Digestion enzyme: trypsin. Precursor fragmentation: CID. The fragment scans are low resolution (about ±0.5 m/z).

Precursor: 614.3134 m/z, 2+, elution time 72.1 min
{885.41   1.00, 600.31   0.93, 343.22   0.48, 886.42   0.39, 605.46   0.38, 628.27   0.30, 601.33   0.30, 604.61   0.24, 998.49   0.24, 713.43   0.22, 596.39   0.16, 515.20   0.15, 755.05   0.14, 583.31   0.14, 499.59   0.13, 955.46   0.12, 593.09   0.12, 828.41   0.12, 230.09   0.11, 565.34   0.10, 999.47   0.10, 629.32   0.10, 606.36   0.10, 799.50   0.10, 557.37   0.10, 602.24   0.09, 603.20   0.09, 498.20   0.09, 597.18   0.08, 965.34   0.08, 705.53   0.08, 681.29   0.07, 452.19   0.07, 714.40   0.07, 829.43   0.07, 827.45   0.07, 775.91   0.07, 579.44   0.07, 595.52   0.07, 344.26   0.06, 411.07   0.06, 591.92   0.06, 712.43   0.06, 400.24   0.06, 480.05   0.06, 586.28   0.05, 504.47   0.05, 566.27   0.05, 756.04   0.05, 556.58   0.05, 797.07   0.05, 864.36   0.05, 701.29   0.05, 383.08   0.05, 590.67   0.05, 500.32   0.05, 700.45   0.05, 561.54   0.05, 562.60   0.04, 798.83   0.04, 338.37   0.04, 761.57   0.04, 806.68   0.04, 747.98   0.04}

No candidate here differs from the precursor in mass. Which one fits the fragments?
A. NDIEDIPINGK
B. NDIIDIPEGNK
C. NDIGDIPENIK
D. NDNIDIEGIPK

C fits best. How many b and y ions match? 9 for A, 6 for B, 12 for C and 5 for D.

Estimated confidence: 0.99
Fragment matches: b2 (230.09) | b3 (343.22) | b4-NH3 (383.08) | b4 (400.24) | b5-NH3 (498.20) | b5 (515.20) | y10^2 (557.37) | y5-NH3 (583.31) | y5 (600.31) | y5 13C (601.33) | prec-H2O^2 (605.46) | b6 (628.27) | b6 13C (629.32) | y6 (713.43) | y6 13C (714.40) | y7 (828.41) | y7 13C (829.43) | y8 (885.41) | y8 13C (886.42) | y9 (998.49) | y9 13C (999.47)